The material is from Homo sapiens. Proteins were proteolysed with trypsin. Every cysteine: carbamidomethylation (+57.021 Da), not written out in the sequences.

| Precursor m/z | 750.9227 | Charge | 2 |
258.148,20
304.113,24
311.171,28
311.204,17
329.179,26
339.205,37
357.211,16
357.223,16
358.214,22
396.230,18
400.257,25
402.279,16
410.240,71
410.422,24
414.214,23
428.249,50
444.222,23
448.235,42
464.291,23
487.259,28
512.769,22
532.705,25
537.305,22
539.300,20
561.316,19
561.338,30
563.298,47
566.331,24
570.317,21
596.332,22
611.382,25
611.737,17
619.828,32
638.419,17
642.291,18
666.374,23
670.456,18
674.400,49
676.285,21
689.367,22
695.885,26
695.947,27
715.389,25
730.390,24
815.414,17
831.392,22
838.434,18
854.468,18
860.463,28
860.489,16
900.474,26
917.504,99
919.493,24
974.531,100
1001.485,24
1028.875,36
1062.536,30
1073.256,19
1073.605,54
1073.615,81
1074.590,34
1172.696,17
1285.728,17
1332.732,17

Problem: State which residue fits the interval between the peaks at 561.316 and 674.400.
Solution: The separation is 113.084, consistent with leucine or isoleucine (L/I) at residue mass 113.084.

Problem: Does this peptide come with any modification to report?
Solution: No, there is none to report.

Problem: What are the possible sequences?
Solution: AVASVVGGWLLCLR - firm, 99%

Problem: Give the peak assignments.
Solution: y3+ at 448.235, y4+ at 561.316, y5+ at 674.400, y6+ at 860.489, y7+ at 917.504, y8+ at 974.531, y9+ at 1073.605, y9++ at 537.305, y13++ at 715.389, b4+ at 329.179, b5+ at 428.249, y7-NH3+ at 900.474, b4-H2O+ at 311.171, b5-H2O+ at 410.240, b7-H2O+ at 566.331, a5+ at 400.257, int(VASV) at 357.211, int(GGWL) at 414.214

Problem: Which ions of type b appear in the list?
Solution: b4 and b5.

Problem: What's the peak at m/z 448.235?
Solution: m/z 448.235 represents y3+, namely the last 3 residues (CLR), charge 1+.

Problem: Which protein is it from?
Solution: Dynein axonemal assembly factor 5 (DNAAF5, Q86Y56), residues 264 to 277.

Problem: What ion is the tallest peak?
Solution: m/z: 974.531 | Ion: y8+ | Description: the last 8 residues (GGWLLCLR), charge 1+